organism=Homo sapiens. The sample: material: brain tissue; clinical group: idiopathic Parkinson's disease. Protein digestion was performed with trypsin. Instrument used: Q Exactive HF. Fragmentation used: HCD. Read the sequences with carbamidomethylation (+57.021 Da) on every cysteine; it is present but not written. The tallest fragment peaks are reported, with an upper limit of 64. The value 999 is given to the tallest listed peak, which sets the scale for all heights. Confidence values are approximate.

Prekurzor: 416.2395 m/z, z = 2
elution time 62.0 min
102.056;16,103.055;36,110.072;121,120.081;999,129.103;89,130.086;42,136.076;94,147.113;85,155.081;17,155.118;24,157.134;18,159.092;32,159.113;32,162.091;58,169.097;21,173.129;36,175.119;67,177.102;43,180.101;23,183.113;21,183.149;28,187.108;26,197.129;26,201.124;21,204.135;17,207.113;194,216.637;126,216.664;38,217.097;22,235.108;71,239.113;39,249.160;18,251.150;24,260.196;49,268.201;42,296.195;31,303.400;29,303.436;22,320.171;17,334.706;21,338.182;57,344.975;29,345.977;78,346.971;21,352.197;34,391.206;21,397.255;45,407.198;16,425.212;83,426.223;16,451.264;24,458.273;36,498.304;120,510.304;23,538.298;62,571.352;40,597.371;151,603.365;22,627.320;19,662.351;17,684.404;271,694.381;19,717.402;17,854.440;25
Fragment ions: 110.072 (immonium H) | 120.081 (immonium F) | 129.103 (y1-H2O) | 130.086 (y1-NH3) | 147.113 (y1) | 159.113 (internal SV-CO) | 169.097 (internal SV-H2O) | 173.129 (internal VT-CO) | 183.113 (internal VT-H2O) | 187.108 (internal SV) | 201.124 (internal VT) | 207.113 (a2) | 217.097 (b2-H2O) | 235.108 (b2) | 239.113 (internal TH) | 251.150 (internal HI) | 260.196 (y2) | 320.171 (internal VTH-H2O) | 338.182 (internal VTH) | 352.197 (internal THI) | 397.255 (y3) | 425.212 (internal SVTH) | 451.264 (internal VTHI) | 498.304 (y4) | 597.371 (y5) | 684.404 (y6)
Possible peptides:
1. FSVTHIK (very strong, 99%)
Mods: none
Chemical formula: C39H62N10O10
Calculated mass: 830.4650 Da
Explained intensity: 68%
From protein: Synaptic vesicle glycoprotein 2A (SV2A, Q7L0J3)